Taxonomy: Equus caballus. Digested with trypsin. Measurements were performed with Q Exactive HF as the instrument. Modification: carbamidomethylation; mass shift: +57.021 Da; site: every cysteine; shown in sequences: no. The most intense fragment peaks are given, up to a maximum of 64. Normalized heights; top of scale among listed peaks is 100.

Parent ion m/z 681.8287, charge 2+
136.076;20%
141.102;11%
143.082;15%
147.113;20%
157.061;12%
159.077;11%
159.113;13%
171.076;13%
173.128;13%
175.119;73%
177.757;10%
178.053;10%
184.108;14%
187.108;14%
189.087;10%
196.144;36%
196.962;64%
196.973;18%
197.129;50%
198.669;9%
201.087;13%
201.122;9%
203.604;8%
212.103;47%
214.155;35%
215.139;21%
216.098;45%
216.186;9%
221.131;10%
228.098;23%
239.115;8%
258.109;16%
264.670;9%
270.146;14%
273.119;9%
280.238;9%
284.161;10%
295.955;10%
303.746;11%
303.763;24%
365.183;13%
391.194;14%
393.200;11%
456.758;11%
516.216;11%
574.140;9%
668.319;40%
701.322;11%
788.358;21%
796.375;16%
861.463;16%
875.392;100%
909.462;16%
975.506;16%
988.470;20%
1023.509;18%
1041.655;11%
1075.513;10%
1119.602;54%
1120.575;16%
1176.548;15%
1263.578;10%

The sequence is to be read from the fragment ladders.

Precursor at m/z 681.8287 and 2+, hence neutral mass 1361.643 Da.

y series, read from the C-terminus, starting from water plus a proton (19.018):
y1 175.119: +156.101 = R
y ion 701.322: +526.203 = an unassigned stretch
y ion 788.358: +87.036 = S
y ion 875.392: +87.034 = S
y ion 988.470: +113.078 = L/I
y ion 1075.513: +87.043 = S
y ion 1176.548: +101.035 = T
y ion 1263.578: +87.030 = S
MH+ exceeds the last y ion by 99.07, corresponding to V

Result: VSTSLSS<gap 526.203>R, incomplete where a mass is shown. Mass does not tell L from I, so L stands for either.

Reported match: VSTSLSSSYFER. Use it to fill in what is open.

- SYFE: calculated 526.206, observed 526.203
The whole peptide comes to 1361.646 Da, against 1361.643 measured.

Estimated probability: 0.90
Fragment ions: 136.076 -> Y immonium, 159.113 -> a2, 175.119 -> y1, 187.108 -> b2, 270.146 -> b3-H2O, 701.322 -> y5, 788.358 -> y6, 875.392 -> y7, 988.470 -> y8, 1075.513 -> y9, 1176.548 -> y10, 1263.578 -> y11
Further peaks fit a co-eluting peptide: LEPNLQAQMYR (2+, m/z 681.85): 668.319 -> y5, 796.375 -> y6, 909.462 -> y7, 1023.509 -> y8